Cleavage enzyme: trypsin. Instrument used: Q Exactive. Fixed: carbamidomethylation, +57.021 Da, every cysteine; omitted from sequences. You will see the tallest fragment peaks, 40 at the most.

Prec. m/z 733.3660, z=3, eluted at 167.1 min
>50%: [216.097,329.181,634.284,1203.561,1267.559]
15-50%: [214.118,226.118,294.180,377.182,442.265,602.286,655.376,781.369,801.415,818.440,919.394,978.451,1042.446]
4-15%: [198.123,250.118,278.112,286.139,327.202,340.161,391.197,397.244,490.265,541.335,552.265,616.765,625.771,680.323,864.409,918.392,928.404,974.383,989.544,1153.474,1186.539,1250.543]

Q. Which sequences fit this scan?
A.
1) TNLIVNYLPQNM[+15.9949]TQEEFK (99%)

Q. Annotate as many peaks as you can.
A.
294.180 → y2
552.265 → y4
680.323 → y5
781.369 → y6
928.404 → y7
1042.446 → y8
1267.559 → y10
634.284 → y10^2+
216.097 → b2
329.181 → b3
442.265 → b4
541.335 → b5
655.376 → b6
818.440 → b7
864.409 → y7-64
978.451 → y8-64
1153.474 → y9-17
1203.561 → y10-64
1250.543 → y10-17
602.286 → y10-64^2+
625.771 → y10-17^2+
801.415 → b7-17
198.123 → int. PQ-28
214.118 → int. VN
226.118 → int. PQ
250.118 → int. NY-28
278.112 → int. NY
327.202 → int. IVN
340.161 → int. PQN
377.182 → int. VNY
391.197 → int. NYL
490.265 → int. IVNY

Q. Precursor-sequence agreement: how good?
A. Calculated m/z: 733.3648; error: +1.7 ppm.